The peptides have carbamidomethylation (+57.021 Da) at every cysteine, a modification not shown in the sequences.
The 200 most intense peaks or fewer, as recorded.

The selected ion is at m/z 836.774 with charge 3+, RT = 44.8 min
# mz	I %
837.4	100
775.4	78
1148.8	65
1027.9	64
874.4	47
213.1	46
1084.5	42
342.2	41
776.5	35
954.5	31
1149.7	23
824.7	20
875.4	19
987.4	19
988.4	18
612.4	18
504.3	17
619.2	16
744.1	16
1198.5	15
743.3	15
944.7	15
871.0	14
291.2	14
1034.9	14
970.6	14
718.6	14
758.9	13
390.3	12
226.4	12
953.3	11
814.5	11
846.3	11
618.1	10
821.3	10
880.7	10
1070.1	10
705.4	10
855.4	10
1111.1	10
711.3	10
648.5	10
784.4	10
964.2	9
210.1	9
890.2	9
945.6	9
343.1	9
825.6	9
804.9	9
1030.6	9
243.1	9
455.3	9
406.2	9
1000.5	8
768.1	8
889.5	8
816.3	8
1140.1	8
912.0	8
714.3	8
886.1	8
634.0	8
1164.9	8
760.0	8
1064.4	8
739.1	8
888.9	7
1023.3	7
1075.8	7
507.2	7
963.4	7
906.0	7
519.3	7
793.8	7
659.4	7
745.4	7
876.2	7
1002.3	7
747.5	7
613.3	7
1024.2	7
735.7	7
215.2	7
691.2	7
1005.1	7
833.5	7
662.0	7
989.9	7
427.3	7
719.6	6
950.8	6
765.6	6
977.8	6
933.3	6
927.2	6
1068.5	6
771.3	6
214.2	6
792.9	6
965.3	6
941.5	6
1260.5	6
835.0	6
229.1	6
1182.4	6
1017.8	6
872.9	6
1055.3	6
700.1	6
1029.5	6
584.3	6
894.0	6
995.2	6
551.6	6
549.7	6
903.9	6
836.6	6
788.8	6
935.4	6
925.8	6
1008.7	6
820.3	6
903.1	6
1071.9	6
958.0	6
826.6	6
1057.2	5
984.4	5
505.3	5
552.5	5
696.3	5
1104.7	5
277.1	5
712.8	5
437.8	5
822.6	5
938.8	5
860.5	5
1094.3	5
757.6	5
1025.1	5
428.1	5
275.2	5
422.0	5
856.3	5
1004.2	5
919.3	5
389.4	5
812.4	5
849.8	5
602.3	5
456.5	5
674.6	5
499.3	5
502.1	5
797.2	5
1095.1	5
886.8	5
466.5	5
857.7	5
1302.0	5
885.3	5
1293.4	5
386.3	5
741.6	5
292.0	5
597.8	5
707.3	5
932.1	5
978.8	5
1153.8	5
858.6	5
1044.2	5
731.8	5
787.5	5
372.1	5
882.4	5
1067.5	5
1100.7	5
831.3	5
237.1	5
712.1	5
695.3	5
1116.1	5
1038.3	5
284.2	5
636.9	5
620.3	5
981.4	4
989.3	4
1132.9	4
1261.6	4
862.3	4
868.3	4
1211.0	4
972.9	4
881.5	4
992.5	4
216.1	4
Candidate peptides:
1) LVELFEEYPKCLLVGVDNVGSK, probability 0.99
Formula: C114H182N26O35S
Theoretical neutral mass: 2507.2982 Da
Explained intensity: 29%
Bond coverage: 13 of 21
Taxon: Caenorhabditis elegans
Measured neutral mass: 2507.300 Da
Stretches of unproven order: L1-V2, P9-L13, G15-V16, G20-K22
Annotation:
213.1 → b2
291.2 → y3
342.2 → b3
390.3 → y4
427.3 → a4
455.3 → b4
504.3 → y5
505.3 → y5 M+1
584.3 → b5-H2O
602.3 → b5
619.2 → y6
620.3 → y6 M+1
743.3 → y14²⁺
775.4 → y8
776.5 → y8 M+1
860.5 → b7
874.4 → y9
875.4 → y9 M+1
889.5 → y16²⁺
1027.9 → y18²⁺
1084.5 → y19²⁺
1148.8 → y20²⁺

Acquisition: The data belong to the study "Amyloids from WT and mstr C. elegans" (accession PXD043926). Source species: Caenorhabditis elegans. Experimental condition: strain: N2; genotype: wild type; material: whole worms; time: young adult; extract: amyloid enrichment (water-recovered, NaCl-precipitated insoluble fraction). The protease here was trypsin. Fragmentation by HCD; spectra measured on Orbitrap Fusion Lumos. Expect fragment mass errors of up to 0.5 m/z.